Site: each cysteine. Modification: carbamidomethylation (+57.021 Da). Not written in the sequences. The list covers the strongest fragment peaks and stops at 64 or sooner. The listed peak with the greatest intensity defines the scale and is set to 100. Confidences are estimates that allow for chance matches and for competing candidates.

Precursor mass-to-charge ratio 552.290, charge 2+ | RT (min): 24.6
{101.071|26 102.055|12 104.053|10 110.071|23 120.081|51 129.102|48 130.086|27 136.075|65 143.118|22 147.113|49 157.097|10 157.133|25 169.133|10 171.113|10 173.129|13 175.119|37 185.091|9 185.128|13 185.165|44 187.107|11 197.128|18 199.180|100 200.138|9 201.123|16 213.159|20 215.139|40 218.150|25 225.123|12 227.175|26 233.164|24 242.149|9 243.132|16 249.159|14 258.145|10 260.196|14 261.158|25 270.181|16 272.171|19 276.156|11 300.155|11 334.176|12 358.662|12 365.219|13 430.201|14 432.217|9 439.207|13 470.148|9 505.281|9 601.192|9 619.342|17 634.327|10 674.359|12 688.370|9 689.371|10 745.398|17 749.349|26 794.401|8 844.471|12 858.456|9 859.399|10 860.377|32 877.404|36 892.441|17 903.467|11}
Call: LLQDENMLK
ID confidence: 99%
Chemical formula: C47H82N12O16S
Cleavages seen: 6 of 8
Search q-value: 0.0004
Protein match: Plastidial pyruvate kinase 3, chloroplastic (PKP3, Q93Z53)
Position in protein: 530-538
Species: Arabidopsis thaliana
Stretches of unproven order: N6-M7
Explained peaks: y1 (147.113), y2 (260.196), y4 (505.281), y5 (634.327), y6 (749.349), y7 (877.404), y7 2+ (439.207), b2 (227.175), y1-H2O (129.102), y1-NH3 (130.086), y7-H2O (859.399), y7-NH3 (860.377), y7-H2O 2+ (430.201), a2 (199.180), Q immonium (101.071), E immonium (102.055), M immonium (104.053)

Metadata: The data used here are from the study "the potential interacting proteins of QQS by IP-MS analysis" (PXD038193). Sample species: Arabidopsis thaliana. Recorded for this sample: material: anthers; time: flower stage 12-15; genotype: QQS overexpression (35S:QQS-GFP); extract: anti-GFP immunoprecipitation. For digestion, trypsin was used. Setup: LTQ, HCD.